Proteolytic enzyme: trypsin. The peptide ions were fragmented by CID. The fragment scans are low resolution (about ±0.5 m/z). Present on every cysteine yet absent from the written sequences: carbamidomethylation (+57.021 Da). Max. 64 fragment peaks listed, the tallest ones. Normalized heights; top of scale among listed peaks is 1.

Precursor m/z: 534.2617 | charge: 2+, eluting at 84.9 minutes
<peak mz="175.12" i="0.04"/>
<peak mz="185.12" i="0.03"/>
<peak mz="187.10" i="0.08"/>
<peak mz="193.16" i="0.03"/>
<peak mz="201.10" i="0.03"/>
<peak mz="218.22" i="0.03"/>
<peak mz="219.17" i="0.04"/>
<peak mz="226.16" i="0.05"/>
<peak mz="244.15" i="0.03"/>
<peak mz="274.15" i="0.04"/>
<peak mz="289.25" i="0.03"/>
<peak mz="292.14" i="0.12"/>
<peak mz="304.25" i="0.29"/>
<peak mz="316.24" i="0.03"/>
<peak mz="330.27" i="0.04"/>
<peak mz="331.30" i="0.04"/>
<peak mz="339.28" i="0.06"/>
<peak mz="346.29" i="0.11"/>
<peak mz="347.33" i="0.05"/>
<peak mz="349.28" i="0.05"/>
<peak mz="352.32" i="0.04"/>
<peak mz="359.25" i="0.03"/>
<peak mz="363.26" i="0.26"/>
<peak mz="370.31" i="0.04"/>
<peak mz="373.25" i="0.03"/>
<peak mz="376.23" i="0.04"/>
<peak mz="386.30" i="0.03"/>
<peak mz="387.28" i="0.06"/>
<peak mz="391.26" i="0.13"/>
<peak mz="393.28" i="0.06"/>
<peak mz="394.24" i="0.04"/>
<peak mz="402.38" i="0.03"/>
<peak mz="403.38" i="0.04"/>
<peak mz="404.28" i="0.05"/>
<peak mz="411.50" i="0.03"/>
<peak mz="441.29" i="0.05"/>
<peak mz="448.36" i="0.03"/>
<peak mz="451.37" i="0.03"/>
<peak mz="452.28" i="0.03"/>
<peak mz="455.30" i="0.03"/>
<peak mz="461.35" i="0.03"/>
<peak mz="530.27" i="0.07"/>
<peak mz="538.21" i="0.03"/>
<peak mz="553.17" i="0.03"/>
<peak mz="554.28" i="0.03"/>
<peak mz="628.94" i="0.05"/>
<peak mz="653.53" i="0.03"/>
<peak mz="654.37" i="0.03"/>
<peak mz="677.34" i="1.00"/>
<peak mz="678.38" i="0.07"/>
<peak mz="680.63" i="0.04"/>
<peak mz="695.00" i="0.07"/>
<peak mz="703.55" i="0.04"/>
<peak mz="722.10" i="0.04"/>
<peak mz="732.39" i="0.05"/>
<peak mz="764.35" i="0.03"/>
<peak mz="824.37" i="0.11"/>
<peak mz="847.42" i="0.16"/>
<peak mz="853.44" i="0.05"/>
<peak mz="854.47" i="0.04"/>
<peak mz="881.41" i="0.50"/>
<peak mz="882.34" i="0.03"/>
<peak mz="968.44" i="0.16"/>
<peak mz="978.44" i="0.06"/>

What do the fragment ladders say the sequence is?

A precursor at m/z 534.2617 with charge 2+ means a neutral mass of 1066.509 Da.

From a start of water plus a proton (19.018), the y ions read from the C-terminal end:
y1 175.12: +156.10 = R
y2 304.25: +129.13 = E
y4 530.27: +226.02 = maybe E + P, or L/I + L/I; order not shown
y5 677.34: +147.07 = F
y6 824.37: +147.03 = F
y7 881.41: +57.04 = G
y8 968.44: +87.03 = S
MH+ exceeds the last y ion by 99.08, corresponding to V

b ions: N-terminus first, starting mass one proton (1.007):
b? 187.10: +186.09 = maybe W, or A + D, or E + G, or S + V; order not shown
b? 244.15: +57.05 = G
b? 391.26: +147.11 = F
b? 538.21: +146.95 = F
b? 764.35: +226.14 = maybe E + P, or L/I + L/I; order not shown
Between the last b ion and the whole peptide (MH+ - H2O): 285.16 = maybe E + R, or V + W; order not shown

Result: VSGFF<gap 226.14>ER, incomplete where a mass is shown.

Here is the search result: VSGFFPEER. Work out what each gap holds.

PE accounts for the 226.14 gap (calc. 226.095).
The peptide's calculated mass is 1066.508 Da.

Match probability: 99%
Assignments: 175.12: y_1, 187.10: b_2, 226.16: b_3-H2O, 244.15: b_3, 304.25: y_2, 363.26: a_4, 373.25: b_4-H2O, 391.26: b_4, 530.27: y_4, 538.21: b_5, 677.34: y_5, 678.38: y_5 13C, 764.35: b_7, 824.37: y_6, 881.41: y_7, 882.34: y_7 13C, 968.44: y_8